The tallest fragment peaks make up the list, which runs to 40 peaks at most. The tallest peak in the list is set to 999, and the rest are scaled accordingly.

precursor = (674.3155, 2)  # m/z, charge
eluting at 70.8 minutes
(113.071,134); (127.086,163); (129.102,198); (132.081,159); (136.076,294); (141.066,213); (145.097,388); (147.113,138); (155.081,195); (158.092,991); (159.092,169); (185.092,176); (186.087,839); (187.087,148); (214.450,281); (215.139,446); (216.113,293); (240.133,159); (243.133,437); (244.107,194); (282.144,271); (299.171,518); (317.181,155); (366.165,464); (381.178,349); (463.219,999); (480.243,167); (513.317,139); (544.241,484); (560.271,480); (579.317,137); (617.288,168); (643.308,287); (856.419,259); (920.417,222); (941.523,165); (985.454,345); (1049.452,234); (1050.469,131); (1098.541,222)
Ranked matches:
  NALENYVYSM[Oxidation]K - 99%
Modified residues: oxidation on M10
Molecular formula: C59H90N14O20S
Monoisotopic mass: 1346.6177 Da
Mass error: -0.9 ppm
Share of listed intensity explained: 50%
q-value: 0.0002
Source protein: Uncharacterized protein (PANT1444_LOCUS8548, A0A7S0EII7)
Order not shown by the fragments: N5-Y6, S9-M10
Annotation:
(113.071,134) [?]; (127.086,163) [?]; (129.102,198) [y1-H2O]; (132.081,159) [?]; (136.076,294) [imm Y]; (141.066,213) [?]; (145.097,388) [?]; (147.113,138) [y1]; (155.081,195) [?]; (158.092,991) [a2]; (159.092,169) [?]; (185.092,176) [?]; (186.087,839) [b2]; (187.087,148) [?]; (214.450,281) [?]; (215.139,446) [?]; (216.113,293) [?]; (240.133,159) [?]; (243.133,437) [?]; (244.107,194) [?]; (282.144,271) [b3-NH3]; (299.171,518) [b3]; (317.181,155) [y3-CH4SO]; (366.165,464) [?]; (381.178,349) [y3]; (463.219,999) [?]; (480.243,167) [y4-CH4SO]; (513.317,139) [?]; (544.241,484) [y4]; (560.271,480) [?]; (579.317,137) [?]; (617.288,168) [y10^2+]; (643.308,287) [y5]; (856.419,259) [y7-CH4SO]; (920.417,222) [y7]; (941.523,165) [?]; (985.454,345) [y8-CH4SO]; (1049.452,234) [y8]; (1050.469,131) [?]; (1098.541,222) [y9-CH4SO]

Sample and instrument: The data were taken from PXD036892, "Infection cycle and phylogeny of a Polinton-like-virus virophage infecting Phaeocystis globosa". Sample conditions: method: Q Exactive HF. The protease used was trypsin. MS/MS fragmentation: HCD.